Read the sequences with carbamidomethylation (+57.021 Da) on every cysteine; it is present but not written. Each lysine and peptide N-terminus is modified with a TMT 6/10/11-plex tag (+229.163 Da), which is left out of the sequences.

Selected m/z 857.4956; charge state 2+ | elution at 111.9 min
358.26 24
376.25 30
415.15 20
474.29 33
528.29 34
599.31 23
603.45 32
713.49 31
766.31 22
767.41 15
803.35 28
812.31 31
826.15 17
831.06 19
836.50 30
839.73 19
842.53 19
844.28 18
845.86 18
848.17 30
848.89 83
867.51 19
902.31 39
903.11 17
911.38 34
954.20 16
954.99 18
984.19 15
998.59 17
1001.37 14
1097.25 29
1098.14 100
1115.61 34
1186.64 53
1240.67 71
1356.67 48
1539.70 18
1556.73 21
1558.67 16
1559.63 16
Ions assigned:
848.89,precursor-H2O^2+
1240.67,b_10
1186.64,y_10
1356.67,y_12
902.31,y_7
528.29,b_3
1115.61,y_9
911.38,b_7
474.29,y_3
603.45,y_4
812.31,b_6
713.49,b_5
803.35,y_6
358.26,b_1
599.31,b_4
415.15,b_2
1539.70,b_12
998.59,b_8
903.11,y_7 isotope
1001.37,y_8
Call: QGLANVVSLEWLR
P(correct): 99%
Alternative assignments: none
Modifications: only the fixed ones | Formula: C75[13C]4H129N20[15N]O21 | Theoretical neutral mass: 1712.9776 Da | Precursor error: -0.6 ppm | Intensity explained: 58% | Bond coverage: 11 of 12 | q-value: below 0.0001 | Protein: Ubiquitin-protein ligase E3C (Ube3c, Q80U95) | Taxon: Mus musculus

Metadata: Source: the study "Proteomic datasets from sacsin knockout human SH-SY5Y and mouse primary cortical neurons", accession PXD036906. Taxon: Mus musculus. The proteins underwent trypsin digestion. The experiment used CID for fragmentation. Fragment m/z values are accurate only to about 0.5.